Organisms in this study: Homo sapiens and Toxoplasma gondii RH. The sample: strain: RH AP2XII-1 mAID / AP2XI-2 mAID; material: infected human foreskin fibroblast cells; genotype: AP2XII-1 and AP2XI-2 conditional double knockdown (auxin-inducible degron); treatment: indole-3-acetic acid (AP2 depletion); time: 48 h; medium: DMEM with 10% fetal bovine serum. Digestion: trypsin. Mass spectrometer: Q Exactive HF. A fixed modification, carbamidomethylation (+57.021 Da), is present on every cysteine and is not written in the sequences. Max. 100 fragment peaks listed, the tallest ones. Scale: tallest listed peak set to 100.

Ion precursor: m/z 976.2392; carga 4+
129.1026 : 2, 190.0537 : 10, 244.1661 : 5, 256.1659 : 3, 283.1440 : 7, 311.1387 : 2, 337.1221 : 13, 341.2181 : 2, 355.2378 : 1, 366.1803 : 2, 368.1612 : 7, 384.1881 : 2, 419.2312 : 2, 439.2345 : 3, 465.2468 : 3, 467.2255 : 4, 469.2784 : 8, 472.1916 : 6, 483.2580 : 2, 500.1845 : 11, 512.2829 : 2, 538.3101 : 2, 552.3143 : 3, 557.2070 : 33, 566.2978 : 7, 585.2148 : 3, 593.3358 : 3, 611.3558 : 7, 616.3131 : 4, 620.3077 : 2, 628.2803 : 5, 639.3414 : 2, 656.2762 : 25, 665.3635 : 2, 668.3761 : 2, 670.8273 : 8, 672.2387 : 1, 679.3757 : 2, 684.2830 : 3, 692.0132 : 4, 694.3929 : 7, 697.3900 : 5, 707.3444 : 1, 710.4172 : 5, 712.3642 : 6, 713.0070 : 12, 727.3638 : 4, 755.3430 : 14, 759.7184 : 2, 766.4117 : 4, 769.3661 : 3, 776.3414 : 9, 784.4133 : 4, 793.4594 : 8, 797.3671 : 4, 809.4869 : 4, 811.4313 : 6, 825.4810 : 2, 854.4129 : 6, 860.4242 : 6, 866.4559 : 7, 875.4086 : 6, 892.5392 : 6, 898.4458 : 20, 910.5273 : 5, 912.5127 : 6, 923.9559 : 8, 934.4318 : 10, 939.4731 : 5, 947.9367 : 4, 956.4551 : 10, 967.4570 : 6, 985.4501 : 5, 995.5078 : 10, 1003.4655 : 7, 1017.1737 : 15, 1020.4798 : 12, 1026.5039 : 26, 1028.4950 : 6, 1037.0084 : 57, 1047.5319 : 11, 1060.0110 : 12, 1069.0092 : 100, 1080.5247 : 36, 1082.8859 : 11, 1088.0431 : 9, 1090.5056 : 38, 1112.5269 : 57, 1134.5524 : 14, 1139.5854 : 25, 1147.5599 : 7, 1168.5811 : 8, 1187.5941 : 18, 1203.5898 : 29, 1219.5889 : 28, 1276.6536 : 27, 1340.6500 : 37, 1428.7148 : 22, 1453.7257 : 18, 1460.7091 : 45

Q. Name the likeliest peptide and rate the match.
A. [Acetyl]-M[Oxidation]FYGVVVKPGQTVTLSPEDGGEVLHLSQVCM[Oxidation]PQPK - secure, 99%

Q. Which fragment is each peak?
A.
m/z 244.1661: y2
m/z 469.2784: y4
m/z 616.3131: y5
m/z 776.3414: y6
m/z 875.4086: y7
m/z 1003.4655: y8
m/z 1090.5056: y9
m/z 1203.5898: y10
m/z 1340.6500: y11
m/z 670.8273: y11 2+
m/z 1453.7257: y12
m/z 727.3638: y12 2+
m/z 898.4458: y16 2+
m/z 1020.4798: y18 2+
m/z 1069.0092: y19 2+
m/z 713.0070: y19 3+
m/z 1112.5269: y20 2+
m/z 1219.5889: y22 2+
m/z 1460.7091: y27 2+
m/z 1082.8859: y30 3+
m/z 190.0537: b1
m/z 337.1221: b2
m/z 500.1845: b3
m/z 557.2070: b4
m/z 656.2762: b5
m/z 755.3430: b6
m/z 854.4129: b7
m/z 129.1026: y1-H2O
m/z 552.3143: y5-CH4SO
m/z 939.4731: y8-CH4SO
m/z 1026.5039: y9-CH4SO
m/z 1139.5854: y10-CH4SO
m/z 1276.6536: y11-CH4SO
m/z 1037.0084: y19-CH4SO 2+
m/z 1060.0110: y19-H2O 2+
m/z 1080.5247: y20-CH4SO 2+
m/z 1187.5941: y22-CH4SO 2+
m/z 1428.7148: y27-CH4SO 2+
m/z 472.1916: a3
m/z 628.2803: a5
m/z 256.1659: GVV internal
m/z 283.1440: FY-CO internal
m/z 311.1387: FY internal
m/z 368.1612: FYG internal
m/z 384.1881: PGQT internal
m/z 419.2312: YGVV internal
m/z 483.2580: PGQTV internal
m/z 585.2148: PEDGGE internal

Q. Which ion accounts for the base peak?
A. The peak at m/z 1069.0092 comes from y19 2+, that is, the last 19 residues (PEDGGEVLHLSQVCMPQPK), charge 2+.

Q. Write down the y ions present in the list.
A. y2, y4, y5, y6, y7, y8, y9, y10, y11, y12, y16, y18, y19, y20, y22, y27 and y30.

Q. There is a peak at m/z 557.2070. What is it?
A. What appears at m/z 557.2070 is b4, namely the first 4 residues (MFYG), charge 1+.